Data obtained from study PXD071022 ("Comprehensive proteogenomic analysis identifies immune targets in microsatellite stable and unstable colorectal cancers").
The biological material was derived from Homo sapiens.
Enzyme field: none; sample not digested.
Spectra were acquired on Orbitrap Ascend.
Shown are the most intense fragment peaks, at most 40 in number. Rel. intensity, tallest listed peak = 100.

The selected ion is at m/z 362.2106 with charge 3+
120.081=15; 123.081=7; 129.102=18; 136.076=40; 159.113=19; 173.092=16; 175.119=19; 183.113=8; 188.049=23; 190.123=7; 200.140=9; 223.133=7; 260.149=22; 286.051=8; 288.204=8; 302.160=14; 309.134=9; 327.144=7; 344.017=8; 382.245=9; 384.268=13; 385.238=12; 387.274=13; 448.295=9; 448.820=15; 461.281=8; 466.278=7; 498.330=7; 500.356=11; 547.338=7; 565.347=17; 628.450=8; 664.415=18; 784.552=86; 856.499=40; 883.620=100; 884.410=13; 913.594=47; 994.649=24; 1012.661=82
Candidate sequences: {"YASVVVKRY": 0.90}
Modifications: none
Elemental formula: C51H81N13O13
Calculated mass: 1083.6077 Da
Mass error: +2.1 ppm
Share of listed intensity explained: 13%
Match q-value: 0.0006
Protein match: Myomesin-1 (MYOM1, P52179)
Measured neutral mass: 1083.610 Da
Order not fixed by the main ion series: A2-S3, K7-Y9
Peak annotations:
- 466.28: y3
- 565.35: y4
- 664.42: y5
- 382.25: y6^2
- 461.28: y8^2
- 547.34: y4-18
- 136.08: immonium Y